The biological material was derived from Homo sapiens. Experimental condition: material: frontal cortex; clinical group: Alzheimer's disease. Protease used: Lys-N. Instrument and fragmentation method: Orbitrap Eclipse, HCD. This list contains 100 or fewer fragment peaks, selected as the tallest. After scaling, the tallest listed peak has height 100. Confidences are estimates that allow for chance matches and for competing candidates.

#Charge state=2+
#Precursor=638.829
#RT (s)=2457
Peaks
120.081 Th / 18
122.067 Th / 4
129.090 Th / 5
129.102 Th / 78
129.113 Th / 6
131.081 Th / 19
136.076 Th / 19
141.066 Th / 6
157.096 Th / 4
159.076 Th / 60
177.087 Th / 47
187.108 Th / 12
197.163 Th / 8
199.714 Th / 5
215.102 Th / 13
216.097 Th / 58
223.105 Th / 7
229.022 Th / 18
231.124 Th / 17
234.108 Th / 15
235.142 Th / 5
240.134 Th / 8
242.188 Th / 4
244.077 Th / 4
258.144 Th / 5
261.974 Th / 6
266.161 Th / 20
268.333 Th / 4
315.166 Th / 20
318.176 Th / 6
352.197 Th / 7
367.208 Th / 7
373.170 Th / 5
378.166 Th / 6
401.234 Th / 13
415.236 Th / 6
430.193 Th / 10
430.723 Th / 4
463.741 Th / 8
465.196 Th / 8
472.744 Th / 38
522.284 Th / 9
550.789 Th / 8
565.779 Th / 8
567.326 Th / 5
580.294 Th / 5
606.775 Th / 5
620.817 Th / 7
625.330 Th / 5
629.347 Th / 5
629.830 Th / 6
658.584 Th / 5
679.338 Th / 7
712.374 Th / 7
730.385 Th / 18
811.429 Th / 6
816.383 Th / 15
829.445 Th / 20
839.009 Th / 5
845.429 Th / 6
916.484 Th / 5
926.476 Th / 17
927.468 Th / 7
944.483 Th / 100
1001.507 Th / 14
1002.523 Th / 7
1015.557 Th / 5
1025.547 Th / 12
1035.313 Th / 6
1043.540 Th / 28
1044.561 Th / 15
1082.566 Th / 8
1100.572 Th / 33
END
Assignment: KHTLSYVDVGTG (prob. 99%)
Chemical formula: C56H89N15O19 | Intensity explained: 73% | Bonds covered: 8 of 11 | Order taken from the database: K1-H2, L4-S5, T11-G12
Peak identities: 129.102: internal VG-CO, 136.076: imm(Y), 157.096: internal VG, 159.076: y2-H2O, 177.087: y2, 187.108: internal VD-CO, 215.102: internal VD, 216.097: y3-H2O, 234.108: y3, 240.134: internal VGT-H2O, 258.144: internal VGT, 266.161: b2, 315.166: y4-H2O, 352.197: internal HTL, 367.208: b3, 373.170: internal DVGT, 378.166: internal YVD, 415.236: b7++, 430.193: y5-H2O, 463.741: b8-H2O++, 465.196: internal SYVD, 472.744: b8++, 522.284: b9++, 550.789: b10++, 565.779: y11-H2O++, 567.326: b5, 629.830: parent-H2O++, 712.374: b6-H2O, 730.385: b6, 829.445: b7, 916.484: a8, 926.476: b8-H2O, 944.483: b8, 1015.557: a9, 1025.547: b9-H2O, 1043.540: b9, 1082.566: b10-H2O, 1100.572: b10